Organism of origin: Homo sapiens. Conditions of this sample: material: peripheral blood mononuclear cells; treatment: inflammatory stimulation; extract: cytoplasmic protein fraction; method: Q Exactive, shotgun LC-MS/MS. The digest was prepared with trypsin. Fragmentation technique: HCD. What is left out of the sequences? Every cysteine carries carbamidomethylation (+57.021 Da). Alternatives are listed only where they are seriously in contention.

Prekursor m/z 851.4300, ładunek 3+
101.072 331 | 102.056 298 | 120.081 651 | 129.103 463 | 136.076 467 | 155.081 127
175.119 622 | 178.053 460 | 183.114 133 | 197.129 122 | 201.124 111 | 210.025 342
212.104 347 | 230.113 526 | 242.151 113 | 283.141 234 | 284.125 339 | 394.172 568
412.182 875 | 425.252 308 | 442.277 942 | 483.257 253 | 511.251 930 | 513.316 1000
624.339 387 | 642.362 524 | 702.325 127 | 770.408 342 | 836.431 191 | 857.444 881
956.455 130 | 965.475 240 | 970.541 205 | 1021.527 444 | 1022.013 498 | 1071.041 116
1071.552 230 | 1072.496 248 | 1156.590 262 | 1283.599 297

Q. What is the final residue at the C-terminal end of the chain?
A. R = arginine.

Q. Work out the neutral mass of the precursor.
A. Evaluating 3 × (m/z − 1.00728) gives 2551.268 Da.

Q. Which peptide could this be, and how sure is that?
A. [-17.0265]-QATQVLQEMRDLGELSQEAPGLR
Conf.: 99%

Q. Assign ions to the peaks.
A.
y(1): 175.119
y(4): 442.277
y(5): 513.316
y(6): 642.362
y(7): 770.408
y(8): 857.444
y(9): 970.541
y(11): 1156.590
y(15)++: 836.431
y(18)++: 1021.527
y(19)++: 1071.041
b(3): 284.125
b(4): 412.182
b(5): 511.251
b(6): 624.339
b(11): 1283.599
y(4)-NH3: 425.252
y(17)-NH3++: 956.455
b(4)-H2O: 394.172
a(2): 155.081
a(5): 483.257
LS-H2O internal: 183.114
LS internal: 201.124
TQ-H2O internal: 212.104
TQ internal: 230.113
LQ internal: 242.151
imm(Q): 101.072
imm(E): 102.056